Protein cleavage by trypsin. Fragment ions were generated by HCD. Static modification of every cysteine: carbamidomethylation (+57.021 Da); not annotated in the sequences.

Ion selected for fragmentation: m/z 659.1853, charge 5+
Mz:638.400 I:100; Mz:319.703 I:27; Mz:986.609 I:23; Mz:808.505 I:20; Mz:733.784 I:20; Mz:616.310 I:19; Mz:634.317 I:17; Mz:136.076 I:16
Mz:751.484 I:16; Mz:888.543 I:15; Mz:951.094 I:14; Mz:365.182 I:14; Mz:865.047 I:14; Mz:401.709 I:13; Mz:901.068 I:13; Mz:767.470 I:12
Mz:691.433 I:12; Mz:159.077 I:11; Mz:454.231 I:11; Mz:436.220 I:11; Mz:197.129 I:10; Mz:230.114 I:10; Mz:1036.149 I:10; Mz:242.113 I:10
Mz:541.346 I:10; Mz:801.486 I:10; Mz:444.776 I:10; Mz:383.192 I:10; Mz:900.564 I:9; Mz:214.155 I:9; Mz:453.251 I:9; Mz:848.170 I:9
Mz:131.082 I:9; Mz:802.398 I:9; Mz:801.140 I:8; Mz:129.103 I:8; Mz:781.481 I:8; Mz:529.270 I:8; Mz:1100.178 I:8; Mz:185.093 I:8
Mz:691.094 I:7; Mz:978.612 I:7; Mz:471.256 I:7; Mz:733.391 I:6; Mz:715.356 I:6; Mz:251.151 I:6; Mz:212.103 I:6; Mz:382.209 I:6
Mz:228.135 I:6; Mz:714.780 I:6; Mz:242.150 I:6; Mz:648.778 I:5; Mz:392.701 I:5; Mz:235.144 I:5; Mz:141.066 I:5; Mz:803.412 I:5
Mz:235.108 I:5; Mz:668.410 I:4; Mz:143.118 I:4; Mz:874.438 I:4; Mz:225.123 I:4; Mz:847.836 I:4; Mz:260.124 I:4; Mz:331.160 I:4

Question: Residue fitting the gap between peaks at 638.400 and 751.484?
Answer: A gap of 113.084 fits leucine or isoleucine (L/I), residue mass 113.084.

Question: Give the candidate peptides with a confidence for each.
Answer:
1. QLGTAYVSATTGAVATALGLKSLTKHLPPLVGR | firm

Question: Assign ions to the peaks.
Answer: 638.400 = y6 | 319.703 = y6^2 | 986.609 = y19^2 | 808.505 = y15^2 | 733.784 = y22^3 | 616.310 = b6-H2O | 634.317 = b6 | 136.076 = imm. Y | 751.484 = y7 | 888.543 = y8 | 951.094 = y18^2 | 865.047 = y16^2 | 901.068 = y17^2 M+1 | 767.470 = y23^3 | 691.433 = y20^3 M+1 | 159.077 = int GT | 454.231 = b5-NH3 | 230.114 = int GTA | 1036.149 = y20^2 | 242.113 = int SAT-H2O | 541.346 = y5 | 444.776 = y8^2 | 383.192 = b4-NH3 | 900.564 = y17^2 | 214.155 = a2 | 453.251 = b5-H2O | 131.082 = int GT-CO | 801.140 = y24^3 | 1100.178 = y22^2 | 691.094 = y20^3 | 471.256 = b5 | 733.391 = b7 | 251.151 = int HL | 212.103 = int GTA-H2O | 382.209 = b4-H2O | 228.135 = int GAV | 714.780 = y21^3 | 242.150 = b2 | 141.066 = int GT-H2O | 235.108 = int AY | 874.438 = b9-NH3 | 225.123 = b2-NH3 | 260.124 = int SAT | 331.160 = int ATTG

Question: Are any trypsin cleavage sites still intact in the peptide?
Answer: 2: after K21 and K25.